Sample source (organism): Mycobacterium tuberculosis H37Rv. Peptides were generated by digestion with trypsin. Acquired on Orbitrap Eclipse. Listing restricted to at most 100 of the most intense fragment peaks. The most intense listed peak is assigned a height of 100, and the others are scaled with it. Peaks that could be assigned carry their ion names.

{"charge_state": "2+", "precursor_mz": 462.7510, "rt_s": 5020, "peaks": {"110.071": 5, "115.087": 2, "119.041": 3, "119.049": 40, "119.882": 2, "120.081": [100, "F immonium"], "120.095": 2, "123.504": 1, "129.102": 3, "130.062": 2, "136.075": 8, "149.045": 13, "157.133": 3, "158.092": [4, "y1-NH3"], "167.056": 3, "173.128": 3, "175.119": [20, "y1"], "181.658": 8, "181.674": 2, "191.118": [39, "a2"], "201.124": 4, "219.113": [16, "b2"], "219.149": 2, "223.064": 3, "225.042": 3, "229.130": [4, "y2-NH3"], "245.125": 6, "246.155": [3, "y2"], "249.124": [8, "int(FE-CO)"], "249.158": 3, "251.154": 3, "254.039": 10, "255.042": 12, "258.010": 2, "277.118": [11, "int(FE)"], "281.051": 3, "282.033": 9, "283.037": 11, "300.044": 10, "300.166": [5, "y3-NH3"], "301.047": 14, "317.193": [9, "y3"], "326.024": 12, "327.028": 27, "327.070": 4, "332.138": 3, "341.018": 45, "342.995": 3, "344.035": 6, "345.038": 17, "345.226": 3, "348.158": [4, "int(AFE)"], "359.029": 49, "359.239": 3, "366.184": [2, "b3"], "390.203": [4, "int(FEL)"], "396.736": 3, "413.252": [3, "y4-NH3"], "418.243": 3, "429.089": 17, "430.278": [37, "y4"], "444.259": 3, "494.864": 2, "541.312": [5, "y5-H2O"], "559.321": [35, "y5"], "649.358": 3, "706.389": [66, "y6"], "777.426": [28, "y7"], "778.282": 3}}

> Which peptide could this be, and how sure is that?
FAFELAAR
Estimated probability: 99%

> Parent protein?
Long-chain-fatty-acid--AMP ligase FadD28 (fadD28, P9WQ59), residues 271 to 278.

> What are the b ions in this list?
b2 and b3.

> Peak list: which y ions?
y1, y2, y3, y4, y5, y6 and y7.

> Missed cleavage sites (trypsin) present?
No, none.